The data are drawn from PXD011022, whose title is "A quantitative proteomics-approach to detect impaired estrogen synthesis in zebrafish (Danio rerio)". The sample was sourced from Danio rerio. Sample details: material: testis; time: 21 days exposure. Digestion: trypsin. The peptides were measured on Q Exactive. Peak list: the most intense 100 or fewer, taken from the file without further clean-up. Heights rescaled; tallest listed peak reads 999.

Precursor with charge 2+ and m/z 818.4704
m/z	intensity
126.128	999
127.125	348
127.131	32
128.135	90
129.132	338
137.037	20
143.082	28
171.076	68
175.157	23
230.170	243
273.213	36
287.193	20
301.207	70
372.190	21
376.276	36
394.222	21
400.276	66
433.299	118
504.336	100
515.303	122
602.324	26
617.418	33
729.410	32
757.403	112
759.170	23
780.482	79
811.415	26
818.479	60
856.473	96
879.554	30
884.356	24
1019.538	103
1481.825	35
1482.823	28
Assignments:
126.128	tag reporter
127.125	tag reporter
127.131	tag reporter
128.135	tag reporter
129.132	tag reporter
230.170	intact tag
273.213	a1
301.207	b1
376.276	y1
400.276	b2
433.299	y2
504.336	y3
515.303	b3
617.418	y4
729.410	a6
757.403	b6
780.482	y5
818.479	parent^2
856.473	b7
879.554	y6
1019.538	b8
Ranked matches:
1. (+229.16)-AVDGGQVYIAGK(+229.16): confident, 99%
Formula: C68[13C]8H124N16[15N]2O21
Matched intensity: 90%
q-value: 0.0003
Taxon: Danio rerio
Measured neutral mass: 1634.926 Da
Termini: one end was not made by the enzyme
Residues whose order the peaks leave open: G4-Q6